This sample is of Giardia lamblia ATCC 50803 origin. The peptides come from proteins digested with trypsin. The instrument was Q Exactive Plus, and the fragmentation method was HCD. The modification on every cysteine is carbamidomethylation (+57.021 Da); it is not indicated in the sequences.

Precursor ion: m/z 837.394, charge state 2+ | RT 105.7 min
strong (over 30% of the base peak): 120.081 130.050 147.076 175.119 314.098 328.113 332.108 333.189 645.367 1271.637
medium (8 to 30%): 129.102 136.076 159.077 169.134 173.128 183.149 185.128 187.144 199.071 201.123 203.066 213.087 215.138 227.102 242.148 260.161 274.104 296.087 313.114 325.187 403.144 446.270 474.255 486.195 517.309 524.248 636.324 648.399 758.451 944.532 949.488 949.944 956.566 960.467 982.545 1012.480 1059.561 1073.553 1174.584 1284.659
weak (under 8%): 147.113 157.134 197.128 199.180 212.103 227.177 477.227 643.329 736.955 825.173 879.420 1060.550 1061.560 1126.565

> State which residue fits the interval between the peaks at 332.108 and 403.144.
It works out to 71.036, which fits alanine (A) (residue mass 71.037).

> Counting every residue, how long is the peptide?
Peptide length = 15 residues.

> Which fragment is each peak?
y(1) (175.119), y(3) (333.189), y(4) (446.270), y(5) (517.309), y(6) (645.367), y(7) (758.451), y(8) (944.532), y(9) (1059.561), y(10) (1174.584), y(11) (1271.637), y(11)++ (636.324), b(1) (130.050), b(3) (332.108), b(4) (403.144), b(2)-H2O (199.071), b(3)-H2O (314.098), int AI-CO (157.134), int SA (159.077), int IS-CO (173.128), int AI (185.128), int IS (201.123), int SD (203.066), int PD (213.087), int IQ (242.148), int SDA (274.104), int PDD (328.113)

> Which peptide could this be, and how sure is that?
- (ac)-SSDAPDDWIQAISAR (confidence 99%)